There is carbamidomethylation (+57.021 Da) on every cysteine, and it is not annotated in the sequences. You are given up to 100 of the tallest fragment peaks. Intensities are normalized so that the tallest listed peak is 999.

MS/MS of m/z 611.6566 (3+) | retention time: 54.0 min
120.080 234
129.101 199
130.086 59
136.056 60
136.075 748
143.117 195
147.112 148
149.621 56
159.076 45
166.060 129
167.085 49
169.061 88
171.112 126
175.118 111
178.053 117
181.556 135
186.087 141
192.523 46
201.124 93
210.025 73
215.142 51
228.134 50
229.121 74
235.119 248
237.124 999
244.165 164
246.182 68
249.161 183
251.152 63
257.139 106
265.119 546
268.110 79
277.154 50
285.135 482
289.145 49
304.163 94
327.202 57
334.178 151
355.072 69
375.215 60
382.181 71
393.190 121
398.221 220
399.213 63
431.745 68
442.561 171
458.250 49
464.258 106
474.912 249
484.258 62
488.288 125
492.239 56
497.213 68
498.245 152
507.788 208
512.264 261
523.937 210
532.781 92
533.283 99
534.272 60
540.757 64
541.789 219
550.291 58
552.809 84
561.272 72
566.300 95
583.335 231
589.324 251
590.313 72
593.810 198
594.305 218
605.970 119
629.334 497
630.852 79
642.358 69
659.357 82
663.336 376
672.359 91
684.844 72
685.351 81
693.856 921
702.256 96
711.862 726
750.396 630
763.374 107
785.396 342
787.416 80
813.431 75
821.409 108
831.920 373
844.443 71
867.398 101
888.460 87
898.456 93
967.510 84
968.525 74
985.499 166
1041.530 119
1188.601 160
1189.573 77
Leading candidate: GLYLEAGDVVVRQEER (99%)
Modifications: none | Elemental formula: C79H129N23O27 | Theoretical neutral mass: 1831.9428 Da | Precursor mass error: +2.8 ppm | Cleavages seen: 11 of 15 | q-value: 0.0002 | Source protein: Mucin-2 (MUC2, Q02817) | Position in protein: 724-739 | Stretches of unproven order: G7-D8, V10-R12, Q13-E14
Assigned peaks: imm. Y = 136.08, a(2) = 143.12, b(2) = 171.11, y(1) = 175.12, y(2) = 304.16, b(3) = 334.18, y(7)++ = 458.25, y(8)++ = 507.79, y(4) = 561.27, y(10)++ = 593.81, parent-NH3+++ = 605.97, y(11)++ = 629.33, y(12)-H2O++ = 684.84, y(12)-NH3++ = 685.35, y(12)++ = 693.86, y(13)++ = 750.40, b(15)-NH3++ = 821.41, y(14)++ = 831.92, y(15)++ = 888.46

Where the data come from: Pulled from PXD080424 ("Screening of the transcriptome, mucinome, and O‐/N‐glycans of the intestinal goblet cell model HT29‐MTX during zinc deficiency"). Sample origin: Homo sapiens. Proteins were subjected to digestion with trypsin. The spectra come from Orbitrap Eclipse, and fragmentation was by HCD.